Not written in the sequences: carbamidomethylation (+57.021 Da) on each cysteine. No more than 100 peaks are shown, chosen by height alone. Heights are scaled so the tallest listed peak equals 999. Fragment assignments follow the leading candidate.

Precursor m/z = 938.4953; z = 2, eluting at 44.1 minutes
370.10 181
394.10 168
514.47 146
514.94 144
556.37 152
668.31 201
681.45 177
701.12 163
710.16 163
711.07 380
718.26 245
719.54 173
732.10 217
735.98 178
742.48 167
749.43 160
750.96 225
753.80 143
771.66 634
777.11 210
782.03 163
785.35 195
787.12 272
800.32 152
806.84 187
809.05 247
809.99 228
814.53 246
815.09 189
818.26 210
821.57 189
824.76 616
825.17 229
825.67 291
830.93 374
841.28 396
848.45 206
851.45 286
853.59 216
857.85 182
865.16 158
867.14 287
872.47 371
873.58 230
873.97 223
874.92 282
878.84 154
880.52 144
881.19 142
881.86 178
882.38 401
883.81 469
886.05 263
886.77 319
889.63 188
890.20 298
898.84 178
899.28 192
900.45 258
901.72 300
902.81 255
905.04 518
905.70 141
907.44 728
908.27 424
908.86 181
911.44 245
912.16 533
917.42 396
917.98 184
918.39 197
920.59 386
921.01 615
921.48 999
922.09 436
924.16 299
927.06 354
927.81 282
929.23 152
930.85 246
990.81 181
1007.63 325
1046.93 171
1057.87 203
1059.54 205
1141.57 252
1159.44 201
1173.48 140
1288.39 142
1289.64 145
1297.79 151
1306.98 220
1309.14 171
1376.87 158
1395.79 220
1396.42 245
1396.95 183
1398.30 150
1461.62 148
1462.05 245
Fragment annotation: 1059.54 (y9), 882.38 (y16^2), 370.10 (b3 +LQQ), 800.32 (b8-17)
Plausible peptides:
1. LQQMSAASQPFRDVGLK: 90%
Elemental formula: C81H134N24O25S; Error: +4.7 ppm; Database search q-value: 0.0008; Stretches of unproven order: M4-S8, Q9-K17

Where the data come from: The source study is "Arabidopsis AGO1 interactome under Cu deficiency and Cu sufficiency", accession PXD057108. The sample was prepared from Arabidopsis thaliana. Proteins were cut into peptides with trypsin. Setup: Orbitrap Fusion, CID. The fragment scans are low resolution (about ±0.5 m/z).